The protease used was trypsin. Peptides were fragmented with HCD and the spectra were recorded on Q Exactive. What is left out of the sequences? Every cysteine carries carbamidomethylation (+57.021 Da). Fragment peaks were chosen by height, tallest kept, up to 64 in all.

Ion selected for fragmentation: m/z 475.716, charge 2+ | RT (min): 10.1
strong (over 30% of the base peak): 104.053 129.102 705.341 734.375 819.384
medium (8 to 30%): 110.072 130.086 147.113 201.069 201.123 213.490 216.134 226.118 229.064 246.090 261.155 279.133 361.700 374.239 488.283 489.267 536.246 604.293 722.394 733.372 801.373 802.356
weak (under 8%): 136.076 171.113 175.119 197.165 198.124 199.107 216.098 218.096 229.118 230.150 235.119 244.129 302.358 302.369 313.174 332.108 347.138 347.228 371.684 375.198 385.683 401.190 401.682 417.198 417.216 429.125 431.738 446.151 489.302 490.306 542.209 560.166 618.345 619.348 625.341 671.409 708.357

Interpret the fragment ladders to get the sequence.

The neutral mass is 949.417 Da for the 2+ precursor at m/z 475.716.

In the y series, reading runs from the C-terminus and begins at water plus a proton (19.018):
y1 147.113: +128.095 = K
y2 261.155: +114.042 = N
y3 374.239: +113.084 = L/I
y4 489.267: +115.028 = D
y5 604.293: +115.026 = D
y6 705.341: +101.048 = T
y7 819.384: +114.043 = N
Last y -> MH+ (whole peptide): 131.04 = M

We read the b series from the N-terminus, starting from a proton (1.007):
b2 246.090: +245.083 = possibly M + N
b3 347.138: +101.048 = T

So the match is MNTDDINK, and its mass works out to 949.417 Da. The masses do not tell L from I, so that choice is not read from the ladders.

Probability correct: 99%
Assignments: 129.102 (y1-H2O); 104.053 (immonium M); 705.341 (y6); 819.384 (y7); 261.155 (y2); 147.113 (y1); 246.090 (b2); 802.356 (y7-NH3); 604.293 (y5); 130.086 (y1-NH3); 489.267 (y4); 229.064 (b2-NH3); 374.239 (y3); 201.123 (int. DI-CO); 801.373 (y7-H2O); 446.151 (int. NTDD); 332.108 (int. TDD); 244.129 (y2-NH3); 229.118 (int. DI); 218.096 (a2); 216.098 (int. NT); 401.190 (y7-H2O++); 401.682 (y7-NH3++); 347.138 (b3); 560.166 (b5-NH3)